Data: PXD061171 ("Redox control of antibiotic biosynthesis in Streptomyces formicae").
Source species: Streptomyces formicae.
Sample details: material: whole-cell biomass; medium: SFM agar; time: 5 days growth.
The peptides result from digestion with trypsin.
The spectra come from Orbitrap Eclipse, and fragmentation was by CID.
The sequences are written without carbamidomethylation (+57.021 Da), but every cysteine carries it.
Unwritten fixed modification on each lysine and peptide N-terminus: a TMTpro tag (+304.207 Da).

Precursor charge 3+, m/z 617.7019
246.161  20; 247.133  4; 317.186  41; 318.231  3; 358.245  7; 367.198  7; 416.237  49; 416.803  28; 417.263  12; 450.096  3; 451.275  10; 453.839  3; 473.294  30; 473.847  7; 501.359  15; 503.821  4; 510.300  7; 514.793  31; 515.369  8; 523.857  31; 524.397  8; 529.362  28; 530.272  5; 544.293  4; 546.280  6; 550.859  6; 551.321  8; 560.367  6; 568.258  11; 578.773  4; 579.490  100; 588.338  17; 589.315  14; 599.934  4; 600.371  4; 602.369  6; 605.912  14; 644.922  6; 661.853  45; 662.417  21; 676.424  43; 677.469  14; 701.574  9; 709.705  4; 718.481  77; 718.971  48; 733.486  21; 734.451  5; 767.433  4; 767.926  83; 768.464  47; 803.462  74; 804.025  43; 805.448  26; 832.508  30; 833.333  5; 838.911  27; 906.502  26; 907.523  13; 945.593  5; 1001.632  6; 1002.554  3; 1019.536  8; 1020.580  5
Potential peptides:
#1 VESIVLTEFIVAAR [high, 99%]
Mods: only the fixed ones; Chemical formula: C79[13C]7H144N18[15N]2O24; Error: +0.0 ppm; Bond coverage: 7 of 13; From protein: Transcriptional regulator, TetR family (KY5_0171c, A0A291Q0G4); Position in protein: 108-121; Protein's organism: Streptomyces formicae; Neutral mass: 1850.084 Da; Order not shown by the fragments: V1-V5, I10-V11, A13-R14
What each peak is: y2 (246.161); y3 (317.186); y9^2 (510.300); y5 (529.362); y10-17^2 (551.321); b3-18 (602.369); y6 (676.424); y7 (805.448); b5 (832.508); y8 (906.502); b6 (945.593); y9-17 (1002.554)